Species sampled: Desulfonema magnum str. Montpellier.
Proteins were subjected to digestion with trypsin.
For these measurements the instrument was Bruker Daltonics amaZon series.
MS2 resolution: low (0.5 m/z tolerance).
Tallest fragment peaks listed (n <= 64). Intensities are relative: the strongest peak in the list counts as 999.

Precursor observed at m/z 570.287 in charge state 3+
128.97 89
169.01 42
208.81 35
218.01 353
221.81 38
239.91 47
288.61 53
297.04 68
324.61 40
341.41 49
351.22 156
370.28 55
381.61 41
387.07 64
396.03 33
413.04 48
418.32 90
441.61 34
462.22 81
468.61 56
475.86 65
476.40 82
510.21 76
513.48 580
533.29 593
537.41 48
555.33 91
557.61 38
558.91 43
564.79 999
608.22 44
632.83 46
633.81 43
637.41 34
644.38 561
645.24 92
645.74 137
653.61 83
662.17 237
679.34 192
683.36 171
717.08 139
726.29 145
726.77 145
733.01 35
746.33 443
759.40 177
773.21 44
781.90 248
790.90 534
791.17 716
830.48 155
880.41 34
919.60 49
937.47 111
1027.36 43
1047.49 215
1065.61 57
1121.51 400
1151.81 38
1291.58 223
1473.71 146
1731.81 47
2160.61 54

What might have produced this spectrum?
KEEPAKPVADPEAEAK 99%

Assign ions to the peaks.
y15^2 (791.17) | b10^2 (533.29) | y10^2 (513.48) | y6 (644.38) | b14^2 (746.33) | y2 (218.01) | b15^2 or y15-18^2 (781.90) | y13^2 (662.17) | b12 (1291.58) | b10-18 (1047.49) | y7 (759.40) | b6 (683.36) | y8 (830.48) | b14-18 (1473.71) | y14^2 (726.29) | y6 13C (645.24) | b5 (555.33) | y4 (418.32) | b9^2 (475.86) | b3 (387.07) | b10 (1065.61) | b3-17 (370.28) | b5-18 (537.41) | y13^3 (441.61) | b12-18^2 (637.41)

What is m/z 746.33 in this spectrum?
Peak at m/z 746.33, assigned b14^2: the first 14 residues (KEEPAKPVADPEAE), charge 2+.

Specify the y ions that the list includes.
y2, y4, y6, y7, y8, y10, y13, y14 and y15.

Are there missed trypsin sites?
1 missed, following K1.

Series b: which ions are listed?
b3, b5, b6, b9, b10, b12 and b14.